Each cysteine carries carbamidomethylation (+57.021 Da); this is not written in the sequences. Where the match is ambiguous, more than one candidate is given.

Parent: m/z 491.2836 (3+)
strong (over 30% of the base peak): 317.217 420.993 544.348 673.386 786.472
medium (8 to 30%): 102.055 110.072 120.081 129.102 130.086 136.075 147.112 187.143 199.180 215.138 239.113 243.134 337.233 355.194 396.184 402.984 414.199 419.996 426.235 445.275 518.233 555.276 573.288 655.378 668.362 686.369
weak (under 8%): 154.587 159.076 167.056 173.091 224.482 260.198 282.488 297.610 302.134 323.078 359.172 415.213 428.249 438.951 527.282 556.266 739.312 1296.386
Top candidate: TGLTAEIIEVQGIK
Certainty: 99%
Not ruled out: -
PTMs: none; Molecular formula: C65H114N16O22; Calculated monoisotopic mass: 1470.8294 Da; Error: -0.3 ppm; Explained intensity: 63%; Backbone bonds with an ion: 9 of 13; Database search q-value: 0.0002; Precursor neutral mass: 1470.829 Da
Peaks accounted for: y1 +K 147.112, y2 +I 260.198, y3 +G 317.217, y4 +Q 445.275, y5 +V 544.348, y6 +E 673.386, y7 +I 786.472, b2 +TG 159.076, b6 573.288, b7 +I 686.369, y1-H2O 129.102, y1-NH3 130.086, y4-NH3 428.249, y6-H2O 655.378, b4-H2O 355.194, b5-H2O 426.235, b6-H2O 555.276, b7-H2O 668.362, int. TA 173.091, int. LT-CO 187.143, int. LT 215.138, int. EI 243.134, int. TAE 302.134, int. EVQG 414.199, imm E 102.055

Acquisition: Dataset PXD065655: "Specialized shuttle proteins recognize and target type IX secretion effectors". Species sampled: Flavobacterium johnsoniae. The sample was digested using trypsin. Mass spectrometer: Q Exactive Plus. Multiply charged fragments may be listed at their singly charged m/z, since the data were charge-deconvoluted.